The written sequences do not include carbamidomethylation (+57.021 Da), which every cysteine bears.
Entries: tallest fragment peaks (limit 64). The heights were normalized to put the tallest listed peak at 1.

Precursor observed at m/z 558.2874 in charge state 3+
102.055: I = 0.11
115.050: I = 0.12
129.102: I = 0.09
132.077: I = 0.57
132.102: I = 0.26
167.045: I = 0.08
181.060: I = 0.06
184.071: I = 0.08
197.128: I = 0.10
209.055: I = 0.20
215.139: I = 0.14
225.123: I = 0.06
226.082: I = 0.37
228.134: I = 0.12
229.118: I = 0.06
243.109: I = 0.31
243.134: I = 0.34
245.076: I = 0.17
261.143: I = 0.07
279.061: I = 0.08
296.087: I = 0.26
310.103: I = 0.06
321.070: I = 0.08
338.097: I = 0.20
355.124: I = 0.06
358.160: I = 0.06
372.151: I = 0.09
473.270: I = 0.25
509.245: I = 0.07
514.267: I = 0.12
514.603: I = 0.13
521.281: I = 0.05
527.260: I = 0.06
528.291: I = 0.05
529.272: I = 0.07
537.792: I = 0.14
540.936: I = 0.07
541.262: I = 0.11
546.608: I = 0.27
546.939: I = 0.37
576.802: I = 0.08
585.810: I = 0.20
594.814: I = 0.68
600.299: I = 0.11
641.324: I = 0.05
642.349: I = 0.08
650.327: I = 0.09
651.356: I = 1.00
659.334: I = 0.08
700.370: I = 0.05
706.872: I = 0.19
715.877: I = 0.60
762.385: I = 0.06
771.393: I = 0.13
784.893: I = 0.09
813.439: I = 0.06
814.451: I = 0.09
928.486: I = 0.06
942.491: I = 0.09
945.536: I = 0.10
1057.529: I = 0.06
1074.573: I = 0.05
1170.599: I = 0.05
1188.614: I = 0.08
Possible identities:
#1 NQELNETRAKLDEL - near certain
Modifications: none
Molecular formula: C69H117N21O27
Error: -1.4 ppm
Protein match: Structural maintenance of chromosomes protein 3 (SMC3, Q9UQE7)
Precursor neutral mass: 1671.840 Da
Matched peaks: {"651.36": "y11^2", "594.81": "y10^2", "715.88": "y12^2", "226.08": "b2-NH3", "243.13": "y2-H2O", "243.11": "b2", "132.10": "y1", "473.27": "y8^2", "585.81": "y10-H2O^2", "245.08": "internal DE", "537.79": "y9^2", "228.13": "internal LN", "102.06": "immonium E", "945.54": "y8", "372.15": "b3", "642.35": "y11-H2O^2", "1188.61": "y10", "261.14": "y2", "358.16": "y3-H2O", "229.12": "internal LD", "355.12": "b3-NH3", "1074.57": "y9"}

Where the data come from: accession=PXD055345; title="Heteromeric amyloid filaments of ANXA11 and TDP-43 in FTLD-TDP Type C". The material is from Homo sapiens. Sarkosyl-insoluble filaments, HFIP disassembly, urea, reduction/alkylation, chymotrypsin digestion, STAGE-tip fractionation (5-60% MeCN), nanoLC C18, Q Exactive Plus, DDA top15. Conditions of this sample: material: prefrontal cortex, sarkosyl-insoluble filament extract; clinical group: FTLD-TDP type C; extract: sarkosyl-insoluble, chymotrypsin digest; fraction: 1. Protease used: chymotrypsin. Acquired on Q Exactive Plus with HCD.